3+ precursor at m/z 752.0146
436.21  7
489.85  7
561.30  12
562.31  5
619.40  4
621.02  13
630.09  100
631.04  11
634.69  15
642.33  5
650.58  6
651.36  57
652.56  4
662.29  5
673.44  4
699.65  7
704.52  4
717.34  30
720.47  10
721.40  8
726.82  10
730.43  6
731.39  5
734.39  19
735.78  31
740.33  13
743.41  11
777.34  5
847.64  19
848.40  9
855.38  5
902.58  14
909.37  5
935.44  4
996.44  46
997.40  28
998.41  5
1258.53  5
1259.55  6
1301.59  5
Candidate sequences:
- [TMTpro]-MPC[Carbamidomethyl]ESSPPESADTPTSTR (high, 90%)
Modified residues: a TMTpro tag on the N-terminus and carbamidomethylation on C3
Theoretical neutral mass: 2253.0214 Da
Intensity explained: 58%
Cleavages seen: 7 of 17
From protein: Proliferation marker protein Ki-67 (MKI67, P46013)
Residues: 1371-1388
Species: Homo sapiens
Annotation: 436.21 -> b1 | 561.30 -> y5 | 562.31 -> y5 M+1 | 621.02 -> y12-H2O++ | 630.09 -> y12++ | 651.36 -> b9-H2O++ | 662.29 -> y6 | 673.44 -> y13++ | 730.43 -> b11-H2O++ | 777.34 -> y7 | 847.64 -> b13++ | 909.37 -> b5 | 935.44 -> y9 | 996.44 -> b6 | 997.40 -> b6 M+1 | 1258.53 -> y12 | 1301.59 -> b9-H2O

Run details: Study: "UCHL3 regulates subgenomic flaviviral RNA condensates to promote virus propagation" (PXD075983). Material from Homo sapiens was analysed. Sample details: strain: HEK293; material: streptavidin pulldown of cell lysate; extract: biotinylated proteins (BASU proximity labelling, streptavidin enrichment); mixed conditions: ZIKV sfRNA-BoxB or control RNA motif, Zika virus or mock infection. The proteins had been digested by trypsin. Instrument: Q Exactive HF (fragmentation by CID). Expect fragment mass errors of up to 0.5 m/z.